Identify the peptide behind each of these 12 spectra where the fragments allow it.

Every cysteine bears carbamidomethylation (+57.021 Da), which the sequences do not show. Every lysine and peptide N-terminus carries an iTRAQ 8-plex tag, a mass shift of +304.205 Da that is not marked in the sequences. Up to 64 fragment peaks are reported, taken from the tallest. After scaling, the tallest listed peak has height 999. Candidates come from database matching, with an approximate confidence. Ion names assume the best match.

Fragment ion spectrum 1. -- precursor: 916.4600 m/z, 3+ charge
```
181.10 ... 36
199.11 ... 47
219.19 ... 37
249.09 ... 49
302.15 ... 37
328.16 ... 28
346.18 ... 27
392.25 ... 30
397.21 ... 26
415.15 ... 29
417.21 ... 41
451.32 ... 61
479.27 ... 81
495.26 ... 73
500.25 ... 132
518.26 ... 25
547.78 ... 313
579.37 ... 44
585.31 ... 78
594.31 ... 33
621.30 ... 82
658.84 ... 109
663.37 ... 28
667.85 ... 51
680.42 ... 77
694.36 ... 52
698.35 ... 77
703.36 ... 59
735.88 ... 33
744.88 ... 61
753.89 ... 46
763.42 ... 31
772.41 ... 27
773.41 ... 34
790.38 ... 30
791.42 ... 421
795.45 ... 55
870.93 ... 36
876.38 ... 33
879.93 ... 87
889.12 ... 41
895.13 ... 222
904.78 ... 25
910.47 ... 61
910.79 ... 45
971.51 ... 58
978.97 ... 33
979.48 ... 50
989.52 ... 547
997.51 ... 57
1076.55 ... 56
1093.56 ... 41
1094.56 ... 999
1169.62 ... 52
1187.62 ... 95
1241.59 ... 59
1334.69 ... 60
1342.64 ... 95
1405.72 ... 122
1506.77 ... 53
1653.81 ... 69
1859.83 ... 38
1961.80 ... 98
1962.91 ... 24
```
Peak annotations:
181.10,int. PT-H2O
199.11,int. PT
249.09,int. TM(ox)
328.16,int. PTF-H2O
346.18,int. PTF
392.25,b1
397.21,int. PTPT
415.15,int. PSDD
417.21,int. PTFA
451.32,y1
479.27,b2
518.26,int. PTFAT
547.78,y7++
579.37,y2
621.30,y8++
663.37,b4
680.42,y3
763.42,a5
773.41,b5-H2O
791.42,b5
795.45,y4
870.93,y13-H2O++
879.93,y13++
895.13,precursor-CH4SO+++
910.47,y5
910.79,precursor-NH3+++
971.51,b7-H2O
978.97,y15++
979.48,y15++ isotope
989.52,b7
997.51,y6
1076.55,y7-H2O
1094.56,y7
1169.62,b9-H2O
1187.62,b9
1241.59,y8
1334.69,b10
1342.64,y9
1405.72,b11
1506.77,b12
1653.81,b13
Peptide: SSPSQPTPTFATM(ox)PSDDTQK [confident]
Molecular formula: C103[13C]14H187N29[15N]2O42S
Intensity explained: 78%

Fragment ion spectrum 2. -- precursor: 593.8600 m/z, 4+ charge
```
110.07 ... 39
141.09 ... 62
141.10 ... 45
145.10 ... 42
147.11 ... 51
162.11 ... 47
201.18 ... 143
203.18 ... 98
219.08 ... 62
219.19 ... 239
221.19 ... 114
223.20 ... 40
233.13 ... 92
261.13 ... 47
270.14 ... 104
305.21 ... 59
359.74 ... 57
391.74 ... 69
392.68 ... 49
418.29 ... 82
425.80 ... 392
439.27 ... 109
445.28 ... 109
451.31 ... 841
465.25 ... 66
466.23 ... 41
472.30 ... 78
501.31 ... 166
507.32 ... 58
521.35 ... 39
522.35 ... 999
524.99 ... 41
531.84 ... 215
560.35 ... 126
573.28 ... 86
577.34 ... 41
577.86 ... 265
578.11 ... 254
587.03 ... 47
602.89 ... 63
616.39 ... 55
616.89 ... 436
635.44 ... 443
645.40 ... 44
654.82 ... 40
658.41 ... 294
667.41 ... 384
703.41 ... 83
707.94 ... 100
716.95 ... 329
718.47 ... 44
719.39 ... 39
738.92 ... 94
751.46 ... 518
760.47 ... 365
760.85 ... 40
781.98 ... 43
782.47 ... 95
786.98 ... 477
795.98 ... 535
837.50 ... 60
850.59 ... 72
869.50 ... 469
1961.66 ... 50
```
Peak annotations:
219.08,int. AM(ox)
233.13,int. M(ox)L-CO
261.13,int. M(ox)L
305.21,cleaved tag
359.74,y4-CH4SO++
391.74,y4++
418.29,b1
425.80,b2++
451.31,y1
522.35,y2
531.84,b4++
560.35,b5++
577.86,precursor-CH4SO++++
578.11,precursor-CH4SO++++ isotope
616.89,b6++
635.44,y3
658.41,b7-H2O++
667.41,b7++
707.94,b8-H2O++
716.95,b8++
718.47,y4-CH4SO
751.46,b9-H2O++
760.47,b9++
782.47,y4
786.98,b10-H2O++
795.98,b10++
850.59,b2
869.50,b11++
Peptide: LKPN(deam)GITVSAM(ox)LAK [probable]
Molecular formula: C85[13C]21H186N25[15N]3O29S
Intensity explained: 76%

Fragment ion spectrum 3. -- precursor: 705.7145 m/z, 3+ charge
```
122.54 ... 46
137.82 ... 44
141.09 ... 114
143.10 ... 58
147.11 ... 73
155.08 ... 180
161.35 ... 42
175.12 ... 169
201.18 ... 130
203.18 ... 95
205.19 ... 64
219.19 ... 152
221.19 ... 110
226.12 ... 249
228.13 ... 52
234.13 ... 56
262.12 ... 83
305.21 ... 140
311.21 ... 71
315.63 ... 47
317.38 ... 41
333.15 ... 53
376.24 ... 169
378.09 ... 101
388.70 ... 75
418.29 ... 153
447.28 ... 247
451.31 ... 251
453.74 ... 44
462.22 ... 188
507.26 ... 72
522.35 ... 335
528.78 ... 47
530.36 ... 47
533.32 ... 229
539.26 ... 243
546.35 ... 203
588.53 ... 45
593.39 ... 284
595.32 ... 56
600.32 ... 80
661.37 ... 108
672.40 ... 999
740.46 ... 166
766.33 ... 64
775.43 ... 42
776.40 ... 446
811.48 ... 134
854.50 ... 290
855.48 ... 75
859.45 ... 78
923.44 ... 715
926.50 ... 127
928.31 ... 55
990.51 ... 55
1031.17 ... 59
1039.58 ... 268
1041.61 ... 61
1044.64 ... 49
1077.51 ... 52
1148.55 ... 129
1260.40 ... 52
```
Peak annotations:
226.12,int. PGA
305.21,cleaved tag
333.15,int. NFA
376.24,b1
378.09,int. DDM(ox)
447.28,b2
451.31,y1
522.35,y2
546.35,b3
593.39,y3
600.32,int. PGAINF
661.37,b4
740.46,y4
776.40,b5
854.50,y5
859.45,b6-CH4SO
923.44,b6
1077.51,b8
1148.55,b9
Peptide: AAVDDM(ox)PGAINFAAK [confident]
Molecular formula: C79[13C]14H151N23[15N]2O28S
Intensity explained: 46%

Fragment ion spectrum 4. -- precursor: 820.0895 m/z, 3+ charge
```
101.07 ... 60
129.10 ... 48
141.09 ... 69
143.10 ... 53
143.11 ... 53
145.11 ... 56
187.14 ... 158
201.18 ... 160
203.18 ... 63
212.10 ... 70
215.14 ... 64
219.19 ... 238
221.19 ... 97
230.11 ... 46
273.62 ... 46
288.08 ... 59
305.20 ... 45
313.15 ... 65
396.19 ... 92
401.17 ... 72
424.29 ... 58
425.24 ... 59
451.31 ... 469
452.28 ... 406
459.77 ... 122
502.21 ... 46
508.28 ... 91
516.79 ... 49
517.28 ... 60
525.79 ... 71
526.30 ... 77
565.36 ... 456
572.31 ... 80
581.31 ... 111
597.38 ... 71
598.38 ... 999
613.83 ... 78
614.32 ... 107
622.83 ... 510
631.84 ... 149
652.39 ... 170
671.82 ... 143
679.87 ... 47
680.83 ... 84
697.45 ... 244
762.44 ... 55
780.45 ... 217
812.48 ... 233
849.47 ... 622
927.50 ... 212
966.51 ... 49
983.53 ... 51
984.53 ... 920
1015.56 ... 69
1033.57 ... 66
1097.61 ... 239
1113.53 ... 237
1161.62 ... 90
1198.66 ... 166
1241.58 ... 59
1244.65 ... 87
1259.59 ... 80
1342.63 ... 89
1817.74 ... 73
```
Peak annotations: no ion series assigned
Peptide: not identified

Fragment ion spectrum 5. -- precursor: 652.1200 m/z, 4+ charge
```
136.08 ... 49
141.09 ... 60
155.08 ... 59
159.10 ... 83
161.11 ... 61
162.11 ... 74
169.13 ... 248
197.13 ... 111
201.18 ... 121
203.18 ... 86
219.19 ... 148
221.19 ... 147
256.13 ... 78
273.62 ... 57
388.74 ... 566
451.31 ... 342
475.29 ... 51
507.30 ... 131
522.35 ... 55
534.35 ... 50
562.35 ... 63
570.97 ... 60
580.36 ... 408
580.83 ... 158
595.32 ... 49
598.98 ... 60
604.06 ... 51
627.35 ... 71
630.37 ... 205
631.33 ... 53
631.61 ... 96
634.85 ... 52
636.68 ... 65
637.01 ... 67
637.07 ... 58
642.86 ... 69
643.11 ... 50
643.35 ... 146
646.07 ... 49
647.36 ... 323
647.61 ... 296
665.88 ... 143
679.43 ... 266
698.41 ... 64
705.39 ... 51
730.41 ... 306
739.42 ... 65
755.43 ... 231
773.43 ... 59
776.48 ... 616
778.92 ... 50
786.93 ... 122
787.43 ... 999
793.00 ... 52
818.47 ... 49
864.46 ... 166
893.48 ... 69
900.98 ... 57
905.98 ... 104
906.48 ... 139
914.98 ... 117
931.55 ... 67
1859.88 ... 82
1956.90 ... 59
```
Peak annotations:
155.08,int. PG
169.13,int. PV-CO
197.13,int. PV
256.13,int. PGT
388.74,y4++
451.31,y1
507.30,b3++
562.35,y2-H2O
580.36,y2
580.83,b4++
630.37,b5++
647.36,precursor-H2O++++
647.61,precursor-NH3++++
665.88,b6++
679.43,y3
730.41,b7++
776.48,y4
778.92,b8-NH3++
787.43,b8++
864.46,b10++
905.98,b11-H2O++
906.48,b11-H2O++ isotope
914.98,b11++
Peptide: M(ox)KEFVAENPGTPVEK picked at isotope +1 [confident]
Molecular formula: C95[13C]21H190N27[15N]3O34S
Intensity explained: 66%

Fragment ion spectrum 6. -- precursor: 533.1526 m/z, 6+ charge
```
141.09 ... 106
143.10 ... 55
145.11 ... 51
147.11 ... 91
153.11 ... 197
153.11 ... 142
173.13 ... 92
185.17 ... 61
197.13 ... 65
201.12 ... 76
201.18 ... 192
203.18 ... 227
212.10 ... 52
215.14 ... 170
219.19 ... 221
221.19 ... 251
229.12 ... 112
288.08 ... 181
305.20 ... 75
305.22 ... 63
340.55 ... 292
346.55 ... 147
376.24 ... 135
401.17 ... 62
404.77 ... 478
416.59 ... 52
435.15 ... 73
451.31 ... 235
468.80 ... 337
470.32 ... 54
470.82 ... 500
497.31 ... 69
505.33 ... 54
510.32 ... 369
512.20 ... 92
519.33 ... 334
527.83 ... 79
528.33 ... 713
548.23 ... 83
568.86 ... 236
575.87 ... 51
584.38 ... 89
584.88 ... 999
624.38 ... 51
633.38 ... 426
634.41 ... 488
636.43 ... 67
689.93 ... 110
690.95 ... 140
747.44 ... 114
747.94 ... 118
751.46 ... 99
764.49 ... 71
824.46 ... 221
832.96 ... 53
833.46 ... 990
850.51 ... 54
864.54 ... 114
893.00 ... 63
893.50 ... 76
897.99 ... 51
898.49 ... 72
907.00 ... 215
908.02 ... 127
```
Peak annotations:
173.13,int. TV-CO
201.12,int. TV
229.12,int. VE
288.08,int. DGD
305.22,cleaved tag
376.24,b1
401.17,int. IDGD
404.77,b2++
435.15,int. DGDF
451.31,y1
468.80,b3++
470.82,y3++
510.32,b4-H2O++
519.33,b4++
528.33,y4++
568.86,b5++
575.87,y5-H2O++
584.88,y5++
624.38,b6-H2O++
633.38,b6++
634.41,y6++
689.93,b7++
690.95,y7++
747.44,b8++
747.94,b8++ isotope
764.49,y8++
824.46,b10-H2O++
833.46,b10++
850.51,y10++
897.99,b11-H2O++
898.49,b11-NH3++
907.00,b11++
908.02,y11++
Peptide: AKQTVEIDGDFLVLDGKK picked at isotope +1 [confident]
Molecular formula: C116[13C]28H242N34[15N]4O41
Intensity explained: 71%

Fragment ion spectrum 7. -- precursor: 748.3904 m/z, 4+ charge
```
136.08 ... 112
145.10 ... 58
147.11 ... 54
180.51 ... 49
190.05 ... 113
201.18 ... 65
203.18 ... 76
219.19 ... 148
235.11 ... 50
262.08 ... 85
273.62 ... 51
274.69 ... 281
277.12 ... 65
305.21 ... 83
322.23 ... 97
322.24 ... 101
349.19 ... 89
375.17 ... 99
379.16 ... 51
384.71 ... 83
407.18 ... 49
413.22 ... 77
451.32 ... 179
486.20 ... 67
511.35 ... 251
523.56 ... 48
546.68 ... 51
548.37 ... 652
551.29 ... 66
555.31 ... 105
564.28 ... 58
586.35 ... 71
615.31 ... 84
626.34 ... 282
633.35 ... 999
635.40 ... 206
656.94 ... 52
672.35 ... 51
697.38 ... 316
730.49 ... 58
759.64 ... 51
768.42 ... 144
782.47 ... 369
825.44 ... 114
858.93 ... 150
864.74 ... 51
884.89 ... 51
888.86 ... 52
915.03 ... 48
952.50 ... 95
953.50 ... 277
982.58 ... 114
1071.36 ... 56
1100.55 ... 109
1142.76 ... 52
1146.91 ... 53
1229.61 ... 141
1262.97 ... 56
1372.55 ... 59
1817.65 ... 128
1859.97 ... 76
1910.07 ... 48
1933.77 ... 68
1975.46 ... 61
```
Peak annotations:
136.08,Y immonium
235.11,int. YA
262.08,int. M(ox)N
274.69,y2++
277.12,int. FE
305.21,cleaved tag
375.17,int. LM(ox)N
379.16,int. YQS
451.32,y1
548.37,y2
555.31,b2
626.34,b3
635.40,y3
697.38,b4
768.42,b5
782.47,y4
825.44,b6
953.50,b7
982.58,y6
1100.55,b8
1229.61,b9
Peptide: SYAAAGQFELM(ox)NLYQSLFSPK picked at isotope +1 [probable]; alternatively SYAAAGQFELM(ox)N(deam)LYQSLFSPK [unlikely]; alternatively SYAAAGQFELM(ox)NLYQ(deam)SLFSPK [unlikely]
Molecular formula: C123[13C]14H209N31[15N]2O39S
Intensity explained: 48%

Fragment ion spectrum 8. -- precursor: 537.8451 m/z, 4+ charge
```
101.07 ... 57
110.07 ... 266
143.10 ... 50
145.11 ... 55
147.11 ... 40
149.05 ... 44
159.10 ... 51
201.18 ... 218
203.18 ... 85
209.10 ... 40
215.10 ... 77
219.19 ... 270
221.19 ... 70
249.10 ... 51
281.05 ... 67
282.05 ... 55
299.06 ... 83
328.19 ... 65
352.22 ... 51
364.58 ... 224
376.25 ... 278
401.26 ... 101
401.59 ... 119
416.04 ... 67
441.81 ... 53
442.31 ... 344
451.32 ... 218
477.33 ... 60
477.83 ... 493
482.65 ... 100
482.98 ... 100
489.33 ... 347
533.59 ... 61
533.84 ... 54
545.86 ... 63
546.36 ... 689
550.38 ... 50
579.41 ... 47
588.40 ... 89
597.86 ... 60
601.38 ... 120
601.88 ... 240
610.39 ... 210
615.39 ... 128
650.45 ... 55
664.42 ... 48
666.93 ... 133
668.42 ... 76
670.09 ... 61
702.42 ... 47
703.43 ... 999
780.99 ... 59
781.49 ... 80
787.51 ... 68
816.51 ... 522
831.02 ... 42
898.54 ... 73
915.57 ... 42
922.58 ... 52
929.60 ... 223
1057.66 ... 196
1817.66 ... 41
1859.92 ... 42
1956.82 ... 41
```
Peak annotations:
101.07,Q immonium
110.07,H immonium
209.10,int. HA
215.10,int. VD
328.19,int. LVD
364.58,y4+++
376.25,b1
442.31,y2++
451.32,y1
477.83,y3++
482.65,y7+++
482.98,y7+++ isotope
489.33,b2
533.59,precursor-NH3++++
533.84,precursor-NH3++++ isotope
546.36,y4++
588.40,b3
597.86,b8++
601.88,y5-NH3++
610.39,y5++
666.93,y6++
703.43,b4
780.99,y8++
781.49,y8++ isotope
816.51,b5
929.60,b6
1057.66,b7
Peptide: ALVDLLQHAKK [confident]
Molecular formula: C77[13C]21H170N25[15N]3O24
Intensity explained: 70%

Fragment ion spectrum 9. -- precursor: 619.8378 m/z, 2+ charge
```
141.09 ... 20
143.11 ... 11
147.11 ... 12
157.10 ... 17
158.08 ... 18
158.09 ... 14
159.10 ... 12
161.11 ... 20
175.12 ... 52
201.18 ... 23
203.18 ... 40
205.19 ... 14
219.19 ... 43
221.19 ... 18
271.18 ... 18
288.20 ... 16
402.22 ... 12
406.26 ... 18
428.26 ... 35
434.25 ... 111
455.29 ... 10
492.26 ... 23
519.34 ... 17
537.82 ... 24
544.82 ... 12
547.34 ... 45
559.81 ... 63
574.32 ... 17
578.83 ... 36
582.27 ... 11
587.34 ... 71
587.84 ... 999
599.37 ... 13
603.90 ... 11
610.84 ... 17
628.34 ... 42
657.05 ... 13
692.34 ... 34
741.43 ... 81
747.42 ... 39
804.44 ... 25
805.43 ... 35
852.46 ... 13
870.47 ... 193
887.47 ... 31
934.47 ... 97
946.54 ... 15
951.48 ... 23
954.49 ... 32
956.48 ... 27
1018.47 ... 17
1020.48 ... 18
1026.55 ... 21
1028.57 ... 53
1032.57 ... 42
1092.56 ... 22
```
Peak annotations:
158.09,y1-NH3
175.12,y1
271.18,y2-NH3
288.20,y2
406.26,a1
428.26,y4-CH4SO
434.25,b1
492.26,y4
519.34,a2
547.34,b2
587.84,precursor-CH4SO++
610.84,precursor-H2O++
628.34,y6-CH4SO
692.34,y6
741.43,y7-CH4SO
747.42,b4
804.44,b5
805.43,y7
887.47,b6-CH4SO
951.48,b6
Peptide: EIAEGM(ox)IR [confident]
Molecular formula: C45[13C]7H91N14[15N]O17S
Intensity explained: 61%

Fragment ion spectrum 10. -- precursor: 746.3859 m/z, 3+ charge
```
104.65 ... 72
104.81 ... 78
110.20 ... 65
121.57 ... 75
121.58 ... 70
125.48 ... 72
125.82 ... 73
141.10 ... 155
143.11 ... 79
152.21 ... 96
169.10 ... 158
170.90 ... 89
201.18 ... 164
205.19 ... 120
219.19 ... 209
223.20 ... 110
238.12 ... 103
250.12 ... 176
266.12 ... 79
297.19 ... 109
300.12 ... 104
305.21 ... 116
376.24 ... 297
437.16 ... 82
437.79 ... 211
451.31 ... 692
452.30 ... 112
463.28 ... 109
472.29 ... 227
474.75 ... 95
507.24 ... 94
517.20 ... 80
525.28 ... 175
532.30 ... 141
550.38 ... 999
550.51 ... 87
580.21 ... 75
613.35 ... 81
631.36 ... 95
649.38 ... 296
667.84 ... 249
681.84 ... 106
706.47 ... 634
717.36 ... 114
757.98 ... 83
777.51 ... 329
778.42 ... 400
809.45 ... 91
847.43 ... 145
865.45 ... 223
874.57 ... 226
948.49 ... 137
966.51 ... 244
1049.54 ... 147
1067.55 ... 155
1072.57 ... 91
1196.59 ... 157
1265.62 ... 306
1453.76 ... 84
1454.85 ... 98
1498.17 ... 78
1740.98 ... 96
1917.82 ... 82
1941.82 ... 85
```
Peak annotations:
141.10,int. PA-CO
169.10,int. PA
305.21,cleaved tag
376.24,b1
437.79,y6++
451.31,y1
463.28,b2
472.29,y7-H3PO4++
532.30,b3-H2O
550.38,y2
631.36,b4-H2O
649.38,b4
706.47,y4
777.51,y5
778.42,b5
847.43,b6-H2O
865.45,b6
874.57,y6
948.49,b7-H2O
966.51,b7
1049.54,b8-H2O
1067.55,b8
1196.59,b9
1265.62,b10-H3PO4
Peptide: ASSVESTTES(ph)PAGVVK [confident]
Molecular formula: C78[13C]14H158N23[15N]2O36P
Intensity explained: 62%

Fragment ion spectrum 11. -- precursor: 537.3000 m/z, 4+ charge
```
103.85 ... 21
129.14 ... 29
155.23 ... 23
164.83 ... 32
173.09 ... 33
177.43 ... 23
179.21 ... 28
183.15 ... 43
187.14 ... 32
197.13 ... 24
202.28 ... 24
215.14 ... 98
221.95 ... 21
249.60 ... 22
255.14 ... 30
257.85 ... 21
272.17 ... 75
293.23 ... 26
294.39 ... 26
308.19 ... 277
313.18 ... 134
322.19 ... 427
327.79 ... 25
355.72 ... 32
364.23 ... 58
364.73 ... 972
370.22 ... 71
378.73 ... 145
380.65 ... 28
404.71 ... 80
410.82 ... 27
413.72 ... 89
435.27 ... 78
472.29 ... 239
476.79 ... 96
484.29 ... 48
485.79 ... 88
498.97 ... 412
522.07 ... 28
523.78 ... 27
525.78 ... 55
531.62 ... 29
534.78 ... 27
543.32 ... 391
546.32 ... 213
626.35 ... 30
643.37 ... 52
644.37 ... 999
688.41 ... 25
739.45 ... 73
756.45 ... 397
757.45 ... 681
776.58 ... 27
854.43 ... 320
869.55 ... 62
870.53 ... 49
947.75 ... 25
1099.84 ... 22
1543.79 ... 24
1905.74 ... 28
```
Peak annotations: no ion series assigned
Peptide: no reliable match

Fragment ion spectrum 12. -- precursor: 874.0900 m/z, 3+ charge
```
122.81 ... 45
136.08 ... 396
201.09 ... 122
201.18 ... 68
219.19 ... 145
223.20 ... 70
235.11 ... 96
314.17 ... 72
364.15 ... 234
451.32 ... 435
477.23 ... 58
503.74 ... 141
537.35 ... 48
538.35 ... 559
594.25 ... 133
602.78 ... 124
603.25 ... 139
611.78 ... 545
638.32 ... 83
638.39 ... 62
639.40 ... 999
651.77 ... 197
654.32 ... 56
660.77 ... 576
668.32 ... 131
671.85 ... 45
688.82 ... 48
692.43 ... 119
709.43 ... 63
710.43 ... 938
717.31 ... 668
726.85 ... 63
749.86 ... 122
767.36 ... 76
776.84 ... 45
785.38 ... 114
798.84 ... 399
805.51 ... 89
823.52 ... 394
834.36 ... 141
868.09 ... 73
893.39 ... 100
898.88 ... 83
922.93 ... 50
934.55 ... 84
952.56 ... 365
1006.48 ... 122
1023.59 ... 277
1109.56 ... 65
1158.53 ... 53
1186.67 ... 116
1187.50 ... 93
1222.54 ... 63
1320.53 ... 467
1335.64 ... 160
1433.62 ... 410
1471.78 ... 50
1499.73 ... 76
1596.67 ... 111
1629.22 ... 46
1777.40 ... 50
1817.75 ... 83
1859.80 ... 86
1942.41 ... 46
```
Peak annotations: no ion series assigned
Peptide: unidentified

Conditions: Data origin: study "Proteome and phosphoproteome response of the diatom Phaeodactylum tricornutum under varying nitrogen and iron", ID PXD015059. The sample was sourced from Phaeodactylum tricornutum. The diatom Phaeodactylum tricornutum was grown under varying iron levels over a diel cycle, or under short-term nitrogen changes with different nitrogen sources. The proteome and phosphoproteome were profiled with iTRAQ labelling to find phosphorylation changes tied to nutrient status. Data acquired on LTQ Orbitrap Velos.